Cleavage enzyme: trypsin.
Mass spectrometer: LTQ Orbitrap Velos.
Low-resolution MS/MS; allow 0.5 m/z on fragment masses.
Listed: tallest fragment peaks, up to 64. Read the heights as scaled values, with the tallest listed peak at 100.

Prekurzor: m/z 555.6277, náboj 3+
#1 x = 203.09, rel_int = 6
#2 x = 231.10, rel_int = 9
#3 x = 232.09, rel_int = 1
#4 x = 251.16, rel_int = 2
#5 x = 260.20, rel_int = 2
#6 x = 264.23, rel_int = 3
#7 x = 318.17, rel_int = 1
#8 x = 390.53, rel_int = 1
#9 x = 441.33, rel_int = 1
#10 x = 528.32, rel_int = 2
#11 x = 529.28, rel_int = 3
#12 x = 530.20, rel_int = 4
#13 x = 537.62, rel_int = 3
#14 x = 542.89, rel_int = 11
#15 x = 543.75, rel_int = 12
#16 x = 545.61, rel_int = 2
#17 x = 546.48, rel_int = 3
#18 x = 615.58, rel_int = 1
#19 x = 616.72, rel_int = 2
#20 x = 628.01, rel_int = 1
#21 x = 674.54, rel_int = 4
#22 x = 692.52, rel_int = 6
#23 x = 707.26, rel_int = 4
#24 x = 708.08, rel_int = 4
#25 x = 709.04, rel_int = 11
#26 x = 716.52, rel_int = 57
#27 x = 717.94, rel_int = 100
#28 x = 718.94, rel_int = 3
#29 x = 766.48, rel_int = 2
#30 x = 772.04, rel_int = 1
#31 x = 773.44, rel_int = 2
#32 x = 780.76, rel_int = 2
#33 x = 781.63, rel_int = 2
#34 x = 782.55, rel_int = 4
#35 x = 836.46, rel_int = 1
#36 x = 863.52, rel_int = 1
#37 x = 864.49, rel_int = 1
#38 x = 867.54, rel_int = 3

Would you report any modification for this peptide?
Yes. On the peptide: a SILAC label on K14.

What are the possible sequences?
TESDDLHTFLLEIK(+4) [high, 99%]

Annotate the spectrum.
- a2, 203.09
- b2, 231.10
- y2, 264.23
- b5-H2O, 530.20
- y11²⁺, 674.54
- b12-H2O²⁺, 692.52
- y12-H2O²⁺, 709.04
- y12²⁺, 717.94
- y13-H2O²⁺, 773.44
- y13²⁺, 782.55
- y7, 867.54

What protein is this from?
Nuclear pore complex protein Nup214 (NUP214, P35658), residues 742 to 755.

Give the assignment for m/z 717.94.
m/z 717.94: y12²⁺, the last 12 residues (SDDLHTFLLEIK), charge 2+.

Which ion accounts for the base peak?
Assignment for m/z 717.94: y12²⁺, i.e. the last 12 residues (SDDLHTFLLEIK), charge 2+.